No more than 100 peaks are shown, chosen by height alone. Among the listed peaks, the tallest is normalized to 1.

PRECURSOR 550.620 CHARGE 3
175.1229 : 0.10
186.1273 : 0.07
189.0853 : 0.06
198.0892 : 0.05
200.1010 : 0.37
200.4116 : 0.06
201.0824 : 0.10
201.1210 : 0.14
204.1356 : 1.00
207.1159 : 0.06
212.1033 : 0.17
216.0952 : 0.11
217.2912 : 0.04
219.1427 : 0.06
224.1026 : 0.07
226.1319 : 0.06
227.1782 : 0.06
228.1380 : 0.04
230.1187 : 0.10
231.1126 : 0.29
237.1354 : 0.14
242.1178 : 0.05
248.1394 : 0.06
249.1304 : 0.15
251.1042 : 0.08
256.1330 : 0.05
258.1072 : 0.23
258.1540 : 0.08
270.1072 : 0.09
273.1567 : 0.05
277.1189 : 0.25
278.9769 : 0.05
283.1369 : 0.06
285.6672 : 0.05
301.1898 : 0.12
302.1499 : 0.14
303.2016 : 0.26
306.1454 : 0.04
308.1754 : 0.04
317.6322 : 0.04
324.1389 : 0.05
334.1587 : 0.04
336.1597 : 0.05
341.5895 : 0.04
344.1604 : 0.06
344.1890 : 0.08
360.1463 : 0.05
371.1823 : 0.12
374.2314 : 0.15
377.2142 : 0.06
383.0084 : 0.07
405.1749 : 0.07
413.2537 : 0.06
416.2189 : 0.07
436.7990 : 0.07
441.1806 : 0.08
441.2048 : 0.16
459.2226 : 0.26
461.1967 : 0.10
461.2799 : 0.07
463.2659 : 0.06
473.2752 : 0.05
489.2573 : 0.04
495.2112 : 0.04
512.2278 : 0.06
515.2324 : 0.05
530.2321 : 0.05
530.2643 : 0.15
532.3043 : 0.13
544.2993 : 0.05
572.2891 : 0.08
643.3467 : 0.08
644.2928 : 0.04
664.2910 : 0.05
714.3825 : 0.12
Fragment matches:
204.14,y2
303.20,y3
461.28,y5
532.30,y6
216.10,b3
344.19,b4
459.22,b5
230.12,b5^2
530.26,b6
643.35,b7
714.38,b8
198.09,b3-18
441.20,b5-18
228.14,int(AVG)
273.16,int(SGK)
Best match: ASGKDAIAQFEASAVGK
Probability correct: 0.99
Other candidates: none
Elemental formula: C71H116N20O25
Calculated monoisotopic mass: 1648.8420 Da
Explained intensity: 34%
Cleavages seen: 10 of 16
Neutral mass: 1648.838 Da

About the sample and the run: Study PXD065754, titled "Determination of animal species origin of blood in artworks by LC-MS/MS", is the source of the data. Sample details: extract: tryptic peptide digest. Digestion: trypsin. Instrument | timsTOF HT.